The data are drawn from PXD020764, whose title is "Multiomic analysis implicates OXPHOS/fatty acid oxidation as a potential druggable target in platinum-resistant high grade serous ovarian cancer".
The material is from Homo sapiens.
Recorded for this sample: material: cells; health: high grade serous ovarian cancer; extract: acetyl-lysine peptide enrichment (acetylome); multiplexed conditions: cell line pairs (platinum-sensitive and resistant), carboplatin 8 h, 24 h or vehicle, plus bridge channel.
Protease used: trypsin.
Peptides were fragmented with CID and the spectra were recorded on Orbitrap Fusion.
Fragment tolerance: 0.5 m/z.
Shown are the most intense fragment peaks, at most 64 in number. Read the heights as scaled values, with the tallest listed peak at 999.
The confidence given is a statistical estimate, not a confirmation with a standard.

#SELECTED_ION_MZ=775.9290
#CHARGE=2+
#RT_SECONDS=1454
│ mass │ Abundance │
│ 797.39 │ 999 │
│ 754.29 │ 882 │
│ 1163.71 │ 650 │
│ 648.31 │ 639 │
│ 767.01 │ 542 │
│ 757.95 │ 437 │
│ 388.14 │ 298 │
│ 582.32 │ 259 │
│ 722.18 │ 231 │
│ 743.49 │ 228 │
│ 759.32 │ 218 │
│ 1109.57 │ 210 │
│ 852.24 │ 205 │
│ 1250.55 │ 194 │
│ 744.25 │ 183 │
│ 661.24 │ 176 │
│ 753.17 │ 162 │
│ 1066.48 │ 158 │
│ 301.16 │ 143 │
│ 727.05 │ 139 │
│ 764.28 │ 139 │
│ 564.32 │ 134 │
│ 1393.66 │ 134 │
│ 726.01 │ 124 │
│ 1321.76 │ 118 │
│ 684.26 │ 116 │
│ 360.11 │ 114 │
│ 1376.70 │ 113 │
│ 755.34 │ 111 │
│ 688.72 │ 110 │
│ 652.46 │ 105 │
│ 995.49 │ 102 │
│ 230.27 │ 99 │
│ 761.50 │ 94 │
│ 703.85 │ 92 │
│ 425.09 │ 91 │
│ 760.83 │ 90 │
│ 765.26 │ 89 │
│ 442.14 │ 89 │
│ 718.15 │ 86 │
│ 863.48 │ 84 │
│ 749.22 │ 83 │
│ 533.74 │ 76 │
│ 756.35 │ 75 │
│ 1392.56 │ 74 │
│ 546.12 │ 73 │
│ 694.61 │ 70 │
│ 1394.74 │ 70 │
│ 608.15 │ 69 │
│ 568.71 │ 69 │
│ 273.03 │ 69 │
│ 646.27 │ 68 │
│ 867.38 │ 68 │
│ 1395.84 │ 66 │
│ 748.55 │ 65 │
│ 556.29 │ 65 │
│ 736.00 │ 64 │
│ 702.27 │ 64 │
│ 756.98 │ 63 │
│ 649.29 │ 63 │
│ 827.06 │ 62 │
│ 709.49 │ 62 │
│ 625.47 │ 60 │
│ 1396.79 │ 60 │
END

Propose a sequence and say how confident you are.
[+229.1629]-ASPPGDLQNPK[+42.0106]R
Probability correct: 99%
Not ruled out: -

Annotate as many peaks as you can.
442.14 -> y3; 556.29 -> y4; 684.26 -> y5; 797.39 -> y6; 1066.48 -> y9; 533.74 -> y9^2; 1163.71 -> y10; 1250.55 -> y11; 301.16 -> b1; 388.14 -> b2; 582.32 -> b4; 754.29 -> b6; 867.38 -> b7; 995.49 -> b8; 1109.57 -> b9; 1376.70 -> b11; 425.09 -> y3-NH3; 564.32 -> b4-H2O; 273.03 -> a1; 360.11 -> a2; 767.01 -> precursor-H2O^2; 755.34 -> b6 13C

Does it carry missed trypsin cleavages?
Zero missed sites.

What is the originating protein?
DNA fragmentation factor subunit alpha (DFFA, O00273), residues 314 to 325.

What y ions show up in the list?
y3, y4, y5, y6, y9, y10 and y11.

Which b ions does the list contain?
b1, b2, b4, b6, b7, b8, b9 and b11.